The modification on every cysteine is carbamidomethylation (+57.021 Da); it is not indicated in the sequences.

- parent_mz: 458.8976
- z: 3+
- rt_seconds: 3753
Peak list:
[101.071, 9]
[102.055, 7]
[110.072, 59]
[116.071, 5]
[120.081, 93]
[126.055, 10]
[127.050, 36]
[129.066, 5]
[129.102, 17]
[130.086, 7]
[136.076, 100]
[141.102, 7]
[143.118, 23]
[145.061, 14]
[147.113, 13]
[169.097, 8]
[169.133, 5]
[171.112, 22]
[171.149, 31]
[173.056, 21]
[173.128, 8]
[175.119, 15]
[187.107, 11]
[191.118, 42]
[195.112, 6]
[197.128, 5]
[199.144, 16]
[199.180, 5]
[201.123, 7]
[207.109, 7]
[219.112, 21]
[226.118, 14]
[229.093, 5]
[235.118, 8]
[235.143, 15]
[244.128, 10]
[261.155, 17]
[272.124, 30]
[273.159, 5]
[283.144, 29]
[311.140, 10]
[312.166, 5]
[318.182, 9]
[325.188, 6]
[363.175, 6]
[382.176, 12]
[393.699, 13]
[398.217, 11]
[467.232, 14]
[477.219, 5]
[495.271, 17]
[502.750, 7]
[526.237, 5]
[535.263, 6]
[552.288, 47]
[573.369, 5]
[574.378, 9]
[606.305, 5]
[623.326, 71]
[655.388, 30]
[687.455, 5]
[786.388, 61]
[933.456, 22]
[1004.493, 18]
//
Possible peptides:
#1 GDVVAFYAGPHNK, high, 99%
Chemical formula: C63H91N17O18
Monoisotopic mass: 1373.6728 Da
Explained intensity: 80%
Cleavages seen: 11 of 12
Measured neutral mass: 1373.671 Da
Interpreted peaks:
y_1	147.113
y_2	261.155
y_3	398.217
y_4	495.271
y_5	552.288
y_6	623.326
y_6^2	312.166
y_7	786.388
y_7^2	393.699
y_8	933.456
y_8^2	467.232
y_9	1004.493
y_9^2	502.750
b_2	173.056
b_3	272.124
y_1-H2O	129.102
y_1-NH3	130.086
y_5-NH3	535.263
y_6-NH3	606.305
a_2	145.061
a_3	244.128
int. AG-CO	101.071
int. AG	129.066
int. VA-CO	143.118
int. VA	171.112
int. VV-CO	171.149
int. AF-CO	191.118
int. VV	199.144
int. AF	219.112
int. AGP	226.118
int. PH	235.118
int. FY-CO	283.144
int. FY	311.140
int. VAF	318.182
int. AGPH	363.175
int. AFY	382.176
imm H	110.072
imm F	120.081
imm Y	136.076

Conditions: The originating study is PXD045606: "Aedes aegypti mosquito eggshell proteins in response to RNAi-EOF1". The sample under study is from Aedes aegypti aegypti. The sample: material: eggshell from mature ovarian follicles; extract: 6 M guanidine hydrochloride extraction, gel band; time: 4 days after blood meal. The protease here was trypsin. Spectra were acquired on Q Exactive Plus.